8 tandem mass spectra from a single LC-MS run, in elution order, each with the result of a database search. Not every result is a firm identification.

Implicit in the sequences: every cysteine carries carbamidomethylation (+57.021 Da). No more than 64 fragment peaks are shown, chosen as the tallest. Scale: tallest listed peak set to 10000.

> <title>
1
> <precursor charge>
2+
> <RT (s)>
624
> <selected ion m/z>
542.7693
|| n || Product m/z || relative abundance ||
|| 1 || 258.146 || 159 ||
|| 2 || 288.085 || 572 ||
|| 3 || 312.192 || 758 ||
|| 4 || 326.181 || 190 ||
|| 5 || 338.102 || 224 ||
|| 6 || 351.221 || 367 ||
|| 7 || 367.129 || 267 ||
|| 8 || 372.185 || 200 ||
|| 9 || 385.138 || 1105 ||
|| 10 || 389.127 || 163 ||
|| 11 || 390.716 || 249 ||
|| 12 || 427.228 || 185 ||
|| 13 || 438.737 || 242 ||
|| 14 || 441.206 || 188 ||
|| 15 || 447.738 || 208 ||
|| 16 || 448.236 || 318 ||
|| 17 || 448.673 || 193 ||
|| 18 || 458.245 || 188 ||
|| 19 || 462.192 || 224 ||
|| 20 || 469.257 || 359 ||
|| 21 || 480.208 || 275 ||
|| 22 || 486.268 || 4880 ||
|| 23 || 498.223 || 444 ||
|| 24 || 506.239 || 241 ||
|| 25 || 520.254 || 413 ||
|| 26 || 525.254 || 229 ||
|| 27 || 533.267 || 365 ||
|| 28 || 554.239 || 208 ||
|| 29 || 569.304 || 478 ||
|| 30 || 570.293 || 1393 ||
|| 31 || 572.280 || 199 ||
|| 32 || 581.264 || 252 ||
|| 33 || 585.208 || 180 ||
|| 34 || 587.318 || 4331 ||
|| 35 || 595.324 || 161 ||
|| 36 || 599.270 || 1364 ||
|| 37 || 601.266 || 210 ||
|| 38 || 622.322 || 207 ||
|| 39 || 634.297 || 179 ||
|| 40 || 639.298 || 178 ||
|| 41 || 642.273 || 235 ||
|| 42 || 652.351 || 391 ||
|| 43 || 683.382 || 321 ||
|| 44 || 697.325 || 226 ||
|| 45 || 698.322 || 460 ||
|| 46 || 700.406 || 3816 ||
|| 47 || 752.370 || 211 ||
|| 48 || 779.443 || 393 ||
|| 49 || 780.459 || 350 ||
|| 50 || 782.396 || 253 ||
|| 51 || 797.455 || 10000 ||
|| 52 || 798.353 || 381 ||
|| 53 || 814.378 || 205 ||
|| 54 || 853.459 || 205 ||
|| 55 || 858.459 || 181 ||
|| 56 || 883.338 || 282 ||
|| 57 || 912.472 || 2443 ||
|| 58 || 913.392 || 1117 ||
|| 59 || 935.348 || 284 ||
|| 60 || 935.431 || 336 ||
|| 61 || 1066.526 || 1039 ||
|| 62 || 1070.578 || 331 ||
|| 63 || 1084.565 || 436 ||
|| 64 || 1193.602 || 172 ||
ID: GDDPLTPNQK
Estimated confidence: 99%
Mods: none | Molecular formula: C45H73N13O18 | Theoretical neutral mass: 1083.5197 Da | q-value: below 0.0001 | Measured neutral mass: 1083.524 Da | Residues the ladder does not order: G1-D3, P7-K10
Ion assignments: 258.146 -> y2-NH3; 288.085 -> b3; 312.192 -> int. PLT; 367.129 -> b4-H2O; 372.185 -> y3-NH3; 385.138 -> b4; 390.716 -> y7-NH3 2+; 447.738 -> y8-H2O 2+; 448.236 -> y8-NH3 2+; 480.208 -> b5-H2O; 486.268 -> y4; 498.223 -> b5; 569.304 -> y5-H2O; 570.293 -> y5-NH3; 581.264 -> b6-H2O; 587.318 -> y5; 599.270 -> b6; 683.382 -> y6-NH3; 700.406 -> y6; 779.443 -> y7-H2O; 797.455 -> y7

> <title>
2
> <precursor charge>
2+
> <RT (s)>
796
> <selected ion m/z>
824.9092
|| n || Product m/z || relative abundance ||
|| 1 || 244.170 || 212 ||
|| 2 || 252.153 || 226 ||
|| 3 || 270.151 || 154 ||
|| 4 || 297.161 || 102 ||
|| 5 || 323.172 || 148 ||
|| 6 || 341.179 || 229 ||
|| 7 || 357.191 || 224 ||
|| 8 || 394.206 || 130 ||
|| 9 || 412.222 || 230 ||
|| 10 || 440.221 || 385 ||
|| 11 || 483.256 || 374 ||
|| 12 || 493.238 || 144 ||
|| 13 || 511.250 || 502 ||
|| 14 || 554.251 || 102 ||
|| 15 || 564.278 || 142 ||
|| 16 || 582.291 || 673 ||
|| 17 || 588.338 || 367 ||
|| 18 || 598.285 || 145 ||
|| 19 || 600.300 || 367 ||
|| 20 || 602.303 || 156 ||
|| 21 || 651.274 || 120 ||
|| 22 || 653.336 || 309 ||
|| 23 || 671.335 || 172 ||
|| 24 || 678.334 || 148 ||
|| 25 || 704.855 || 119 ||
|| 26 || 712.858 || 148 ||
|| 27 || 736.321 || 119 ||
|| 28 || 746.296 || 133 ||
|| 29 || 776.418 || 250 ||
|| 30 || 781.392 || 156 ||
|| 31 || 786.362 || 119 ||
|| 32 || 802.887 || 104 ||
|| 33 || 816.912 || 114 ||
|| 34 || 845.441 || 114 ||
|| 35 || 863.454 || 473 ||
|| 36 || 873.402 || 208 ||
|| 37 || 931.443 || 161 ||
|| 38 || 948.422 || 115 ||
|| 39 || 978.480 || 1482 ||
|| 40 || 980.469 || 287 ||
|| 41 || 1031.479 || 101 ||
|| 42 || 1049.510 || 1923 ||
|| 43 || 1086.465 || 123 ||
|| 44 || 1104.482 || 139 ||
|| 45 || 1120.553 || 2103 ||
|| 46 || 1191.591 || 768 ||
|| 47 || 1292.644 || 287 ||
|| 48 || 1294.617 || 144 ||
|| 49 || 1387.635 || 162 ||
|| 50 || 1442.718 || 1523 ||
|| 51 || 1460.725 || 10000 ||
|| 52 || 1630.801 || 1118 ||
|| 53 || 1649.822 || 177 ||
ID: STPATAAADSSTGSSLPK
Estimated confidence: 99%
Mods: none | Molecular formula: C67H113N19O29 | Theoretical neutral mass: 1647.7952 Da | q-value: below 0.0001 | Measured neutral mass: 1647.804 Da | Residues the ladder does not order: P3-A4, S11-T12, G13-L16, P17-K18
Ion assignments: 244.170 -> y2; 412.222 -> int. PATAA; 440.221 -> b5-H2O; 483.256 -> int. PATAAA; 511.250 -> b6-H2O; 582.291 -> b7-H2O; 588.338 -> y6; 600.300 -> b7; 653.336 -> b8-H2O; 671.335 -> b8; 776.418 -> y8; 781.392 -> y17 2+; 786.362 -> b9; 845.441 -> y9-H2O; 863.454 -> y9; 873.402 -> b10; 978.480 -> y10; 1049.510 -> y11; 1120.553 -> y12; 1191.591 -> y13; 1292.644 -> y14; 1387.635 -> b16-H2O; 1442.718 -> y16-H2O; 1460.725 -> y16

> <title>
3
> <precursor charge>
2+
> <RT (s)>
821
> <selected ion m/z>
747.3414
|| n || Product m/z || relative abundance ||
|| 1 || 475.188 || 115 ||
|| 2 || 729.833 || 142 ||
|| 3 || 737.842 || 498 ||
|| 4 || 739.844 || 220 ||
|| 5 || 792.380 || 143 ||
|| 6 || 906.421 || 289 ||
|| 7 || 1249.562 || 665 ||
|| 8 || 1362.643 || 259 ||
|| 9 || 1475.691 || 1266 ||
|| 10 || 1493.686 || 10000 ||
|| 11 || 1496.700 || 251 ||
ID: MLDDLNDDTDKAK
Estimated confidence: 90%
Mods: none | Molecular formula: C60H100N16O26S | Theoretical neutral mass: 1492.6715 Da | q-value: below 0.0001 | Organism: Phytophthora nicotianae | Measured neutral mass: 1492.668 Da | Residues the ladder does not order: D7-K13
Ion assignments: 475.188 -> b4; 792.380 -> y7; 906.421 -> y8; 1249.562 -> y11; 1362.643 -> y12; 1493.686 -> precursor

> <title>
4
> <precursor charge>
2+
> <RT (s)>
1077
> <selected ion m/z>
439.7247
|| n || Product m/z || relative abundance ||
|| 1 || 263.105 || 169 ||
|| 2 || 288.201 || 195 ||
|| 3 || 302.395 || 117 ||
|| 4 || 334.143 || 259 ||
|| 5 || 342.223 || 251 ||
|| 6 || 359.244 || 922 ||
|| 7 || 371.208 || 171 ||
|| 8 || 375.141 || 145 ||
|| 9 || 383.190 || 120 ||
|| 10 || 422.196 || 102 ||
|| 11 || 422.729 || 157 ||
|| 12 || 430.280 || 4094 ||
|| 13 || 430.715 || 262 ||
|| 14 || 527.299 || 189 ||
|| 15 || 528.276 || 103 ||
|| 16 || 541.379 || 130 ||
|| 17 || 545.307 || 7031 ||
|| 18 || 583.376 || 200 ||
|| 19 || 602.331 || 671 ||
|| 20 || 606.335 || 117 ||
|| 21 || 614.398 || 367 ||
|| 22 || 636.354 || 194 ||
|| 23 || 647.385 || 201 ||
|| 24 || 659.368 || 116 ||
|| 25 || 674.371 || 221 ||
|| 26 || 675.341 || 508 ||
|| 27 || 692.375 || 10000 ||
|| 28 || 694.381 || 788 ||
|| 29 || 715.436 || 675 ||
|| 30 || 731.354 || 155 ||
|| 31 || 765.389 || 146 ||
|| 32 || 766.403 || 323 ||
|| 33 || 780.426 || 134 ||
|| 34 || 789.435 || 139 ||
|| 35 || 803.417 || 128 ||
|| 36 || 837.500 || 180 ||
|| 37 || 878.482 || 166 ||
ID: GEFDAALR
Estimated confidence: 99%
Mods: none | Molecular formula: C38H59N11O13 | Theoretical neutral mass: 877.4294 Da | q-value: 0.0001 | Measured neutral mass: 877.435 Da | Residues the ladder does not order: G1-E2, L7-R8
Ion assignments: 263.105 -> int. FD; 288.201 -> y2; 334.143 -> b3; 359.244 -> y3; 430.280 -> y4; 430.715 -> precursor-H2O 2+; 527.299 -> y5-H2O; 528.276 -> y5-NH3; 545.307 -> y5; 674.371 -> y6-H2O; 675.341 -> y6-NH3; 692.375 -> y6; 803.417 -> y7-H2O

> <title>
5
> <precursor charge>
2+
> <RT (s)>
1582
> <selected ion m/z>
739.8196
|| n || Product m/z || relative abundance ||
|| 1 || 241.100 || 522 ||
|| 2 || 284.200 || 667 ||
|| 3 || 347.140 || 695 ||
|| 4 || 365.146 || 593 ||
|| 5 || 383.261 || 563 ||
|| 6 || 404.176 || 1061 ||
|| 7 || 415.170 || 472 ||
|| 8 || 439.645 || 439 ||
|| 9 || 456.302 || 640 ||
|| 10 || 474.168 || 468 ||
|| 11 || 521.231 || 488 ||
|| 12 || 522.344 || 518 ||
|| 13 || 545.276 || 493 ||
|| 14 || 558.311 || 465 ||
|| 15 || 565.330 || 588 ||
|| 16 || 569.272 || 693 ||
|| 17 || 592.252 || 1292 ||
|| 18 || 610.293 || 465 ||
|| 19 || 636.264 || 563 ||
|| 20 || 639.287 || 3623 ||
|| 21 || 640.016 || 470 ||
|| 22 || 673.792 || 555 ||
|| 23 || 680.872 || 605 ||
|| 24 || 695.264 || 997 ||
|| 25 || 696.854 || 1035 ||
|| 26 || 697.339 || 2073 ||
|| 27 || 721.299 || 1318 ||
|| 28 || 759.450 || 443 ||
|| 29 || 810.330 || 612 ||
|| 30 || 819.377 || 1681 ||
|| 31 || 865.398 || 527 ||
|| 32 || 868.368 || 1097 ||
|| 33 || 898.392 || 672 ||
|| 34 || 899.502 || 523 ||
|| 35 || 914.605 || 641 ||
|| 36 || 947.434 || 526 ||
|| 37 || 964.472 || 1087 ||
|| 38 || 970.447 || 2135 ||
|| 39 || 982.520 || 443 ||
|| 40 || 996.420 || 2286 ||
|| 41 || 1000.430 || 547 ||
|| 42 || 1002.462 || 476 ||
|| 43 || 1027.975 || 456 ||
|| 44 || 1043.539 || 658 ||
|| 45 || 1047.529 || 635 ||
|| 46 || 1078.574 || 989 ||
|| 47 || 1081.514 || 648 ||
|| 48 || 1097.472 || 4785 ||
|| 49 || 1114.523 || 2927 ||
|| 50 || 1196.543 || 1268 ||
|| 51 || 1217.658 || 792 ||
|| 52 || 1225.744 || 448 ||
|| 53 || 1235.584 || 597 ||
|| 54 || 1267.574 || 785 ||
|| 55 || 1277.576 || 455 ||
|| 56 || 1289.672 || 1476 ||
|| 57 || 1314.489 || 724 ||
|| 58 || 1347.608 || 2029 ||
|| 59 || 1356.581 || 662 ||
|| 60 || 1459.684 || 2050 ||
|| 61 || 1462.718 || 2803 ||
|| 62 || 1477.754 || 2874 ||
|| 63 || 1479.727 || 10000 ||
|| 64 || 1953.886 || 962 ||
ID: NSYGSSWGASGFMK
Estimated confidence: 90%
Mods: none | Molecular formula: C65H91N17O21S | Theoretical neutral mass: 1477.6296 Da | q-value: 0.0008 | Measured neutral mass: 1477.625 Da | Residues the ladder does not order: N1-S2, G4-S5, S6-W7, G8-A9, S10-K14
Ion assignments: 347.140 -> b3-H2O; 365.146 -> b3; 569.272 -> y5; 639.287 -> y12 2+; 673.792 -> y13-H2O 2+; 697.339 -> y7; 865.398 -> y8-H2O; 970.447 -> y9; 1097.472 -> y11-NH3; 1277.576 -> y12

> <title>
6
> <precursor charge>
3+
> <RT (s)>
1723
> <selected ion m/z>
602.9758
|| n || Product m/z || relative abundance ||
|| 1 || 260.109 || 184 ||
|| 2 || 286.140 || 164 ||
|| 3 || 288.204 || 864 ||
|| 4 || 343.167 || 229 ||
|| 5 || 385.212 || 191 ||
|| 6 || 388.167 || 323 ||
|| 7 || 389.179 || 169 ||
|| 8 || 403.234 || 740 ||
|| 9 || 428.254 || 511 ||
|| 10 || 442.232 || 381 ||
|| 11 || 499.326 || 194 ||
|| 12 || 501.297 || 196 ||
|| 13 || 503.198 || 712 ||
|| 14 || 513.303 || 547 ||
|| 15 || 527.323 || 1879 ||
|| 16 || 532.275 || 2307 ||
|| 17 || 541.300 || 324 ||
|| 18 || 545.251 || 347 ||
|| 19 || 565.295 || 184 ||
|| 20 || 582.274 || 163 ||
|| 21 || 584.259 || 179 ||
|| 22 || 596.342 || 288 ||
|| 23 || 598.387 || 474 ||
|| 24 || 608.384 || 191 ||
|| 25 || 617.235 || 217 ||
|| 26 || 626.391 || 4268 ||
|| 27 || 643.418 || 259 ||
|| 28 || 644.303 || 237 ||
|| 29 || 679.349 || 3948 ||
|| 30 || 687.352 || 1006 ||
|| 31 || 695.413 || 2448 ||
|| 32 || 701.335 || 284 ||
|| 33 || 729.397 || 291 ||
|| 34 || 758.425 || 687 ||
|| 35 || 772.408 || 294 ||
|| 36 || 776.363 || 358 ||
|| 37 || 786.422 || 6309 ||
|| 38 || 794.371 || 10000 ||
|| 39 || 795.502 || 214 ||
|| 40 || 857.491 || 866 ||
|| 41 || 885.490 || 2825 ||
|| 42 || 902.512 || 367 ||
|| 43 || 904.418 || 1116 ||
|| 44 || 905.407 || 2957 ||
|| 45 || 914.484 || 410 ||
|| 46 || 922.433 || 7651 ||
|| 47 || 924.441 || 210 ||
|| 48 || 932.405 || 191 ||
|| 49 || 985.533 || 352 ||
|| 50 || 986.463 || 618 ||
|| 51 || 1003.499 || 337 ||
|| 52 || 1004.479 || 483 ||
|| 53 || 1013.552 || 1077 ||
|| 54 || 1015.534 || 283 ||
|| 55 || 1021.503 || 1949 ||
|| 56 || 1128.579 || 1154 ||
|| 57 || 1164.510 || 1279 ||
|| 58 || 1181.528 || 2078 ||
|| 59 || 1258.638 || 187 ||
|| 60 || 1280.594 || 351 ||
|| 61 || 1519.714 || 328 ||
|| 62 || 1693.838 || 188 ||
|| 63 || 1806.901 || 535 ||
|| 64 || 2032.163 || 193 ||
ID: LKGEVVCVQDFEDIR
Estimated confidence: 99%
Mods: only the fixed ones | Molecular formula: C78H127N21O26S | Theoretical neutral mass: 1805.8982 Da | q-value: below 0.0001 | Measured neutral mass: 1805.906 Da | Residues the ladder does not order: K2-E4, I14-R15
Ion assignments: 260.109 -> int. VC; 286.140 -> int. GEV; 288.204 -> y2; 385.212 -> int. GEVV; 388.167 -> int. CVQ; 389.179 -> y6-NH3 2+; 403.234 -> y3; 428.254 -> b4; 499.326 -> a5; 503.198 -> int. CVQD; 527.323 -> b5; 532.275 -> y4; 608.384 -> b6-H2O; 626.391 -> b6; 679.349 -> y5; 758.425 -> a7; 776.363 -> y6-H2O; 786.422 -> b7; 794.371 -> y6; 857.491 -> a8; 885.490 -> b8; 904.418 -> y7-H2O; 905.407 -> y7-NH3; 922.433 -> y7; 1003.499 -> y8-H2O; 1004.479 -> y8-NH3; 1013.552 -> b9; 1021.503 -> y8; 1128.579 -> b10; 1164.510 -> y9-NH3; 1181.528 -> y9; 1258.638 -> b11-NH3; 1280.594 -> y10; 1519.714 -> b13; 1693.838 -> y14

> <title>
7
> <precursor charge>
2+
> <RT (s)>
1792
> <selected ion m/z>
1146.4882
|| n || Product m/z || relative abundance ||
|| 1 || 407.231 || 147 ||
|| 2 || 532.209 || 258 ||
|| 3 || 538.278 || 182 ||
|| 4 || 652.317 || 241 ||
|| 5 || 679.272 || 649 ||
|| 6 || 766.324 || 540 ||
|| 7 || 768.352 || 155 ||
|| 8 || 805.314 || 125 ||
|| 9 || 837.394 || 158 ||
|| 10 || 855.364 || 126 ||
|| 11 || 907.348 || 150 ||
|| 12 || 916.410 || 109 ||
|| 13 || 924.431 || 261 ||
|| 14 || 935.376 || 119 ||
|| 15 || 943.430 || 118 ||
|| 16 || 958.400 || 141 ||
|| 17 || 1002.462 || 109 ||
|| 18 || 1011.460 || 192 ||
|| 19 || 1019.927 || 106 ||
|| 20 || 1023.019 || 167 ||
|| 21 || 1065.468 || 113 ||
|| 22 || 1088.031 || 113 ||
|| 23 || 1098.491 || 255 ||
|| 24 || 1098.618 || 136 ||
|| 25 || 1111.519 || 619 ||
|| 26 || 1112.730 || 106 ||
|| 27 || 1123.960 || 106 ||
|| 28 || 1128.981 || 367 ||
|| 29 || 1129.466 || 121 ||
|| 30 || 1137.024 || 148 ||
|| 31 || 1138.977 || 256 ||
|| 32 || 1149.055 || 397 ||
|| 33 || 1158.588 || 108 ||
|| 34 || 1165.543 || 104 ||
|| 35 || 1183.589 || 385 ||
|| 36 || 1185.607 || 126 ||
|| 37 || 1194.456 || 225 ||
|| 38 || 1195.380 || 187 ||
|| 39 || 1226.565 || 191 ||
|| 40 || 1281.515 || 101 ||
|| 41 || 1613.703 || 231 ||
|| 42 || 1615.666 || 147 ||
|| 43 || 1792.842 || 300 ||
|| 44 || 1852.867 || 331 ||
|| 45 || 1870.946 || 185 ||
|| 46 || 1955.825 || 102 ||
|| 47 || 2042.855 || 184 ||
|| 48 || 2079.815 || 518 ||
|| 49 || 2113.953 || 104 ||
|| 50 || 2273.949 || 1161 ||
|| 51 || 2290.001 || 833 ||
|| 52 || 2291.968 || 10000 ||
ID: (pyro)-QAADYFSGENQSSSANNMM(ox)LK
Estimated confidence: 80%
Other contenders: (pyro)-QAADYFSGENQSSSANNM(ox)MLK 10%
Positional isomers that this scan does not fully resolve.
Measured neutral mass: 2290.962 Da
Ion assignments (first sequence): 407.231 -> y3; 532.209 -> b5; 538.278 -> y4; 652.317 -> y5; 679.272 -> b6; 805.314 -> b8-H2O; 837.394 -> y7; 924.431 -> y8; 1011.460 -> y9; 1019.927 -> y18 2+; 1098.491 -> y10; 1194.456 -> b11; 1226.565 -> y11; 1281.515 -> b12; 1613.703 -> y15; 2291.968 -> precursor

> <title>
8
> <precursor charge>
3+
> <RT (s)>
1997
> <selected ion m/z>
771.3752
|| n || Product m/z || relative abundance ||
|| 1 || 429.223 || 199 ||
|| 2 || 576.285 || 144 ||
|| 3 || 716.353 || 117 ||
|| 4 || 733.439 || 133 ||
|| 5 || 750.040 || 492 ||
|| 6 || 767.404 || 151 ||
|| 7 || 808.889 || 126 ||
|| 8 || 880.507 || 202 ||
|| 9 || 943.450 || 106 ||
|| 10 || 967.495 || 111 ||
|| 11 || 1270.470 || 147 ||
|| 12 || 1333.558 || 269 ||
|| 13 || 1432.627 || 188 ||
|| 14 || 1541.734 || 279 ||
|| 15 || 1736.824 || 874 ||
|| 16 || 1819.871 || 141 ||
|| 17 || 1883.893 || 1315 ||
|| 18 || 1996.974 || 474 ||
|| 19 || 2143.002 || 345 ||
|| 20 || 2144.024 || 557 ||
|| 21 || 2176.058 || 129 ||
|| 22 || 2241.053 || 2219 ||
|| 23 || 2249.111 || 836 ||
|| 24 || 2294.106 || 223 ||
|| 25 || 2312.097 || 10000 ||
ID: APM(ox)IFGGEM(ox)TEHVLAFVDTSK
Estimated confidence: 90%
Mods: oxidation on M3 and oxidation on M9 | Molecular formula: C102H158N24O33S2 | Theoretical neutral mass: 2311.0865 Da | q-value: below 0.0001 | Measured neutral mass: 2311.104 Da | Residues the ladder does not order: G6-H12, F16-K21
Ion assignments: 429.223 -> b4; 576.285 -> b5; 750.040 -> precursor-CH4SO 3+; 767.404 -> y7; 808.889 -> b15 2+; 1333.558 -> b12; 1432.627 -> b13; 1736.824 -> y16; 1883.893 -> y17; 1996.974 -> y18; 2144.024 -> y19; 2241.053 -> y20; 2312.097 -> precursor

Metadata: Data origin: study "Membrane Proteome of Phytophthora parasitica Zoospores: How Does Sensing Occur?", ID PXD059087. Derived from Phytophthora nicotianae. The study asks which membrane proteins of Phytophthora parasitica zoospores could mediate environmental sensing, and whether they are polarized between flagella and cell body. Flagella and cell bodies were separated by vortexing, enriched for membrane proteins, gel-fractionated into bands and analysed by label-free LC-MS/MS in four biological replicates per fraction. Flagella and cell bodies separated, membrane proteins enriched (Mem-PER kit), SDS-PAGE gel bands trypsin-digested, C18 desalted; nanoElute C18 Aurora column, timsTOF Pro, positive DDA-PASEF, PEAKS label-free quantification. Recorded for this sample: material: zoospore flagella membrane fraction; time: zoospore stage; medium: V8 liquid medium, then 2% water agar for 7 days, zoospores released in water; extract: membrane-enriched (Mem-PER), SDS-PAGE gel band in-gel tryptic digest. Digestion enzyme: trypsin. MS/MS acquired on timsTOF Pro.